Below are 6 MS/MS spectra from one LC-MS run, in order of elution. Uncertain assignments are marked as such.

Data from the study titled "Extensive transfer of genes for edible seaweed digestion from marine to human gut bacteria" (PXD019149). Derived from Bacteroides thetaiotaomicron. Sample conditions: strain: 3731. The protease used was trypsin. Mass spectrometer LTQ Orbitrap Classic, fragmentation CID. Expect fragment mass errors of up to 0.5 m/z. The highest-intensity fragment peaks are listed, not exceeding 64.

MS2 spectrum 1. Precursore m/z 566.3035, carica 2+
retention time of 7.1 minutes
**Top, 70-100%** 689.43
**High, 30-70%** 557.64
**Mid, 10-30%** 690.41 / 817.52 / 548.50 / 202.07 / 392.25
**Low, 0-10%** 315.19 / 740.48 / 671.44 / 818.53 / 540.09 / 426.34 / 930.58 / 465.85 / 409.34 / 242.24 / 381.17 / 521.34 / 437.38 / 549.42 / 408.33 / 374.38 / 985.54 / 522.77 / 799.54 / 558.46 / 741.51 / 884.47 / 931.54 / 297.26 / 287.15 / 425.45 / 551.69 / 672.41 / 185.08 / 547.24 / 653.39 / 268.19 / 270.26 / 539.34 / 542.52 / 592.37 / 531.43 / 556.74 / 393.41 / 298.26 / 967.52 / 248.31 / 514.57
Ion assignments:
392.25 y(4)
521.34 y(5)
689.43 y(7)
817.52 y(8)
409.34 y(8)²⁺
930.58 y(9)
465.85 y(9)²⁺
522.77 y(10)²⁺
202.07 b(2)
315.19 b(3)
740.48 b(7)
884.47 b(9)
985.54 b(10)
374.38 y(4)-H2O
671.44 y(7)-H2O
799.54 y(8)-H2O
426.34 b(4)-NH3
557.64 p-H2O²⁺
393.41 y(4) iso1
690.41 y(7) iso1
741.51 b(7) iso1
818.53 y(8) iso1
931.54 y(9) iso1
What it could be:
#1 SNLKPAEGSTK (prob. 0.99)
Theoretical neutral mass: 1130.5932 Da | Backbone bonds with an ion: 8 of 10 | Neutral mass: 1130.592 Da | Specificity: one end was not made by the enzyme

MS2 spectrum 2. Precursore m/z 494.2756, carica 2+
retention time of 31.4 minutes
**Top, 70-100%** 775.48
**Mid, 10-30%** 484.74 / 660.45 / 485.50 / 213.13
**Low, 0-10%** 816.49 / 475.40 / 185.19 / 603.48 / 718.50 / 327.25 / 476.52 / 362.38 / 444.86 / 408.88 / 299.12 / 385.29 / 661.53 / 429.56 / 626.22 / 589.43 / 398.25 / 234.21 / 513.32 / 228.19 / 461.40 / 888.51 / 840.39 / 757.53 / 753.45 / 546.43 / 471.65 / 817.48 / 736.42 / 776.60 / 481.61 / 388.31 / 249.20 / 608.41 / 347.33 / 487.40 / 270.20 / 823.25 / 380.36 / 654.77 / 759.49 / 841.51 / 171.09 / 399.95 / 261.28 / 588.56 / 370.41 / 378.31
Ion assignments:
362.38 y(3)
475.40 y(4)
603.48 y(6)
718.50 y(7)
775.48 y(8)
888.51 y(9)
444.86 y(9)²⁺
213.13 b(2)
385.29 b(4)
513.32 b(6)
185.19 a(2)
776.60 y(8) iso1
What it could be:
#1 VLGN(deam)GALTNK (prob. 0.99)
Theoretical neutral mass: 986.5397 Da | Backbone bonds with an ion: 6 of 9 | Neutral mass: 986.537 Da

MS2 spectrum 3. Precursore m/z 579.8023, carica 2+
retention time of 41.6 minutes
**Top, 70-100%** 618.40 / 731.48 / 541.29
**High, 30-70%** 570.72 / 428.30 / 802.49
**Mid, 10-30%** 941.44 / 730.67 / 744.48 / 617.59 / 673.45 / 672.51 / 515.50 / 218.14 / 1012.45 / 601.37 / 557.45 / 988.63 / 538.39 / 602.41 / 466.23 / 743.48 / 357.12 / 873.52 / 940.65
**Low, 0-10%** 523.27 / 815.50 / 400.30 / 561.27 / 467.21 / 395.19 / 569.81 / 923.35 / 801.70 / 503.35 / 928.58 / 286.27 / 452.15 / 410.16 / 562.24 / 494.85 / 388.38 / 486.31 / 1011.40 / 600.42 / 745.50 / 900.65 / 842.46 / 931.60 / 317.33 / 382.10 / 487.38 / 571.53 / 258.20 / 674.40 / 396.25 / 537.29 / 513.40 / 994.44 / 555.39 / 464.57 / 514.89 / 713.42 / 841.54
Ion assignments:
218.14 y(2)
317.33 y(3)
388.38 y(4)
503.35 y(5)
618.40 y(6)
731.48 y(7)
802.49 y(8)
873.52 y(9)
988.63 y(10)
494.85 y(10)²⁺
286.27 b(3)
357.12 b(4)
428.30 b(5)
541.29 b(6)
842.46 b(9)
941.44 b(10)
1012.45 b(11)
600.42 y(6)-H2O
601.37 y(6)-NH3
713.42 y(7)-H2O
410.16 b(5)-H2O
523.27 b(6)-H2O
923.35 b(10)-H2O
994.44 b(11)-H2O
258.20 a(3)
400.30 a(5)
513.40 a(6)
570.72 p-H2O²⁺
What it could be:
#1 GLDAALN(deam)DAVAK (prob. 0.98)
Theoretical neutral mass: 1157.5928 Da | Backbone bonds with an ion: 10 of 11 | Neutral mass: 1157.590 Da

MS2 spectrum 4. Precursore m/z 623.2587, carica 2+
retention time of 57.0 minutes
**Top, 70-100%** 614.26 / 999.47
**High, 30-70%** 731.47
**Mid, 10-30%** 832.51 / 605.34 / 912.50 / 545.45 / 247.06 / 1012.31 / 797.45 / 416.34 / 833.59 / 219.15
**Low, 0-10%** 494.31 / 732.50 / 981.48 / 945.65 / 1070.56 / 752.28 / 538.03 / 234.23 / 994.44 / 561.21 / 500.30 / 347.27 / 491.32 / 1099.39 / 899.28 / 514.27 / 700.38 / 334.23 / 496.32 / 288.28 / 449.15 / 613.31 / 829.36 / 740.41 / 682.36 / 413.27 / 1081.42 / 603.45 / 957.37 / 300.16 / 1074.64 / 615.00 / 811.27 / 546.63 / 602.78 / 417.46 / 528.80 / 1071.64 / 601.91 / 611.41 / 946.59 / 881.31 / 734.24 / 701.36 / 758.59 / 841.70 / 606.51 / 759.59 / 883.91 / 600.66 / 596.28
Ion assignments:
234.23 y(2)
347.27 y(3)
494.31 y(4)
740.41 y(6)
797.45 y(7)
912.50 y(8)
999.47 y(9)
500.30 y(9)²⁺
247.06 b(2)
334.23 b(3)
449.15 b(4)
752.28 b(7)
899.28 b(8)
1012.31 b(9)
1099.39 b(10)
981.48 y(9)-H2O
734.24 b(7)-H2O
881.31 b(8)-H2O
994.44 b(9)-H2O
1081.42 b(10)-H2O
219.15 a(2)
614.26 p-H2O²⁺
What it could be:
#1 DMSN(deam)GDMFLSK (prob. 0.99)
Theoretical neutral mass: 1244.5053 Da | Backbone bonds with an ion: 8 of 10 | Neutral mass: 1244.503 Da

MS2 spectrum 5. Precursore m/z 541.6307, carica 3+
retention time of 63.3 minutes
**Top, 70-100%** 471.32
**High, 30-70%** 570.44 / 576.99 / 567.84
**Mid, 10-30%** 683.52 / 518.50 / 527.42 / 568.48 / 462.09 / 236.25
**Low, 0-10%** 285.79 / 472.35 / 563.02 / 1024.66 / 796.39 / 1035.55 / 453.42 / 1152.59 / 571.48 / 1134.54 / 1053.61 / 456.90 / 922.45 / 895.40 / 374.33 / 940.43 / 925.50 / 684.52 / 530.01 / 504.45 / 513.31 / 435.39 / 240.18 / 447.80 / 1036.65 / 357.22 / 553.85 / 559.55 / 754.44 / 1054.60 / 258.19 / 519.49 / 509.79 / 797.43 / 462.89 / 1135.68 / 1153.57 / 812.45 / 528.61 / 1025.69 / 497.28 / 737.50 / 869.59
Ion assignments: none made
What it could be: no reliable match
Neutral mass: 1621.870 Da

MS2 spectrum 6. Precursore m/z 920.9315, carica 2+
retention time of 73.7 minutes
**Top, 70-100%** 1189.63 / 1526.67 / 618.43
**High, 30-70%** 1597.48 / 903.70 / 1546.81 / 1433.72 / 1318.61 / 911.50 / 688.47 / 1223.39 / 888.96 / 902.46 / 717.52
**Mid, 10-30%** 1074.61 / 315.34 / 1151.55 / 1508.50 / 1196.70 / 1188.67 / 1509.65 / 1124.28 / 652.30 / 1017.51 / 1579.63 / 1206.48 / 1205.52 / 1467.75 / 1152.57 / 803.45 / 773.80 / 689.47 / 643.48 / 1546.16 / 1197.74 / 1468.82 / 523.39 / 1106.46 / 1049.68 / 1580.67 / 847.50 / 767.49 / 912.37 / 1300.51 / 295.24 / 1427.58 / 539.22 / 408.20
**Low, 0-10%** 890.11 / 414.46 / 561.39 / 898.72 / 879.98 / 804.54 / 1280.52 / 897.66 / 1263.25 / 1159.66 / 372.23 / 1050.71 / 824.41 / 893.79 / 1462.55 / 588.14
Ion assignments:
315.34 y(3)
414.46 y(4)
561.39 y(5)
618.43 y(6)
717.52 y(7)
903.70 y(8)
1017.51 y(9)
1074.61 y(10)
1189.63 y(11)
1318.61 y(12)
1433.72 y(13)
1546.81 y(14)
773.80 y(14)²⁺
847.50 y(15)²⁺
295.24 b(2)
408.20 b(3)
523.39 b(4)
652.30 b(5)
767.49 b(6)
824.41 b(7)
1124.28 b(9)
1223.39 b(10)
1280.52 b(11)
1427.58 b(12)
1526.67 b(13)
1597.48 b(14)
1106.46 b(9)-H2O
1205.52 b(10)-H2O
1206.48 b(10)-NH3
1579.63 b(14)-H2O
911.50 p-H2O²⁺
What it could be:
#1 FM(ox)IDEN(deam)GNWVGFVAPK (prob. 0.99)
Theoretical neutral mass: 1839.8502 Da | Backbone bonds with an ion: 14 of 15 | Neutral mass: 1839.848 Da